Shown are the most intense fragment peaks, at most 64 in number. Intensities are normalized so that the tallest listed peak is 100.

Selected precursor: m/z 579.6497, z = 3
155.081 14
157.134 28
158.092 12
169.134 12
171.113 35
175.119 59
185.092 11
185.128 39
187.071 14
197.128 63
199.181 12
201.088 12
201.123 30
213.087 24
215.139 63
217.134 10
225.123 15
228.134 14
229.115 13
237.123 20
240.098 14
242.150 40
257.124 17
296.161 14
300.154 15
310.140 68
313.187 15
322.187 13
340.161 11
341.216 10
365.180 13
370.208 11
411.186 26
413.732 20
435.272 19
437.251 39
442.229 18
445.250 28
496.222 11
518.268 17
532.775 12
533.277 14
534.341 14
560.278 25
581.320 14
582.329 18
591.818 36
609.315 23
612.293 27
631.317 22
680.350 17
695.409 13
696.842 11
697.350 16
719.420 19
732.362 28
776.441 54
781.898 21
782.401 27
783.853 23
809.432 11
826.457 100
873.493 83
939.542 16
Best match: IALGAEPPDPGGQVLFR
Reliability: 0.99
PTMs: none
Monoisotopic mass: 1735.9257 Da
Bond coverage: 9 of 16
Source protein: ABC transporter (SPO0561, V5UZC4)
Taxon: Ruegeria pomeroyi
Neutral mass: 1735.927 Da
Order taken from the database: I1-A2, L3-E6, P7-D9, G12-Q13
Labelled peaks:
m/z 873.493: y8
m/z 310.140: internal PPD
m/z 175.119: y1
m/z 776.441: y7
m/z 242.150: internal ALG
m/z 437.251: y8(2+)
m/z 185.128: b2
m/z 591.818: y11(2+)
m/z 157.134: a2
m/z 719.420: y6
m/z 435.272: y3
m/z 313.187: internal ALGA
m/z 534.341: y4
m/z 322.187: y2
m/z 158.092: y1-NH3
m/z 340.161: internal PGGQ
m/z 341.216: internal QVL

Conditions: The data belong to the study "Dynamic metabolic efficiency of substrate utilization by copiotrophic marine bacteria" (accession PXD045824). Species listed for the study: Alteromonas macleodii and Ruegeria pomeroyi DSS-3. The proteins had been digested by trypsin. Which instrument? Orbitrap Fusion.